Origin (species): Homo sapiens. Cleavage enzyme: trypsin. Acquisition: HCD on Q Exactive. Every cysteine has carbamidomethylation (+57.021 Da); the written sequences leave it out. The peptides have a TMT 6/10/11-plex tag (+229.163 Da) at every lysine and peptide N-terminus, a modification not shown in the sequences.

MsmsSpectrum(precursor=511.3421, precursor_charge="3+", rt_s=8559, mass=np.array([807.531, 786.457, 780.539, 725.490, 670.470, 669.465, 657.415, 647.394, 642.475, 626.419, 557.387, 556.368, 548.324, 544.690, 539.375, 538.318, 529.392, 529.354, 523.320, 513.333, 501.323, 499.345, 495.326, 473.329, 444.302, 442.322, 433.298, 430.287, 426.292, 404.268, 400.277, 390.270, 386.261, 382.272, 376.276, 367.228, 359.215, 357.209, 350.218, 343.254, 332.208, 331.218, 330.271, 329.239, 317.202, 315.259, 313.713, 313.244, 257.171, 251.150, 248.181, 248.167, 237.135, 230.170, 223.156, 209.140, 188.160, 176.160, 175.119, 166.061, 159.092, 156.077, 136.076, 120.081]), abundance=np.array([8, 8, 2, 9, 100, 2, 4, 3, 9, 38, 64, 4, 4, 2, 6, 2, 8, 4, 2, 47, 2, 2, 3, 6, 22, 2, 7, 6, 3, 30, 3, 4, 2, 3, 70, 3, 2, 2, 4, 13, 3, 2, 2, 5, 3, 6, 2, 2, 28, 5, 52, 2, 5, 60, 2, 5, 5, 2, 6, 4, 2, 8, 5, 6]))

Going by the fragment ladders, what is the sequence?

The precursor is at m/z 511.3421, its charge is 3+, and its neutral mass is 1531.004 Da.

With water plus a proton (19.018) as the starting point, the y ladder from the C-terminus reads:
y1 376.276: +357.258 = K(+229.16)
y2 513.333: +137.057 = H
y3 626.419: +113.086 = L/I
y4 725.490: +99.071 = V
MH+ - last y ion: 806.52 = residues left unassigned

The b ions, taken from the N-terminus, build up from a proton (1.007):
b1 343.254: +342.247 = L/I with the terminal +229.16
b2 444.302: +101.048 = T
b3 557.387: +113.085 = L/I
b4 670.470: +113.083 = L/I
b5 807.531: +137.061 = H

LTLLHVLHK is the matched peptide, and its calculated mass is 1531.002 Da. The masses do not tell L from I, so that choice is not read from the ladders.

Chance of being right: 99%
Marked peaks:
m/z 209.140: internal HV-CO
m/z 223.156: internal LH-CO
m/z 230.170: tag ion
m/z 237.135: internal HV
m/z 251.150: internal LH
m/z 257.171: y2++
m/z 313.713: y3++
m/z 315.259: a1
m/z 343.254: b1
m/z 350.218: internal LHV
m/z 376.276: y1
m/z 404.268: b5++
m/z 426.292: b2-H2O
m/z 444.302: b2
m/z 495.326: y2-H2O
m/z 513.333: y2
m/z 529.392: a3
m/z 539.375: b3-H2O
m/z 557.387: b3
m/z 626.419: y3
m/z 642.475: a4
m/z 670.470: b4
m/z 725.490: y4
m/z 807.531: b5